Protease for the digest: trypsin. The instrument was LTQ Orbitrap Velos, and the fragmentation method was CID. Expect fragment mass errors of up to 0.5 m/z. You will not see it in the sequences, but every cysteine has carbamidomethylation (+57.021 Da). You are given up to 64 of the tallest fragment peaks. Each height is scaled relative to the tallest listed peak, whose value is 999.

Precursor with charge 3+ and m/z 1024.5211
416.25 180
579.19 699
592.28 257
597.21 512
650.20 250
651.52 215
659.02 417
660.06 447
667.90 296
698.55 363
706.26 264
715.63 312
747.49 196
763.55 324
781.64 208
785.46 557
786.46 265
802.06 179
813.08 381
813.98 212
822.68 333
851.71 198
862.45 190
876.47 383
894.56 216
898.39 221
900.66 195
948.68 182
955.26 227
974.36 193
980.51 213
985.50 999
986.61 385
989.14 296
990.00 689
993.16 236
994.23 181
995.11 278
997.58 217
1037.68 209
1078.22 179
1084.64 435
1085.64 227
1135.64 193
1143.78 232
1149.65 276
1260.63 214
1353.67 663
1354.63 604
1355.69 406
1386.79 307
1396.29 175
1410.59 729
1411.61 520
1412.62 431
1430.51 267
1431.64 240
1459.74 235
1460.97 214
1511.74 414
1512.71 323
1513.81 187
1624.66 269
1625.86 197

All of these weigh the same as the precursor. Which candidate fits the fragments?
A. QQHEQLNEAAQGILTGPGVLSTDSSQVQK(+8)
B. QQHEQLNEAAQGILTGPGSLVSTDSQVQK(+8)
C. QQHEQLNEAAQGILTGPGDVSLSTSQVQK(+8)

Chosen: C (QQHEQLNEAAQGILTGPGDVSLSTSQVQK(+8)). Matching the b and y ions to the spectrum gives 15 for A, 15 for B and 19 for C.

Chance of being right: 0.99
Assignments: y9+ 985.50, y14+ 1410.59, y13+ 1353.67, y13+ 13C 1354.63, y7+ 785.46, y14+ 13C 1411.61, y5+ 597.21, y10+ 1084.64, y15+ 1511.74, y9+ 13C 986.61, y16++ 813.08, y6+ 698.55, y15+ 13C 1512.71, b12++ 667.90, b10+ 1149.65, y16+ 1624.66, y7+ 13C 786.46, y14++ 706.26, y10+ 13C 1085.64, y8+ 898.39, y20++ 997.58, y15-H2O++ or b6-NH3+ 747.49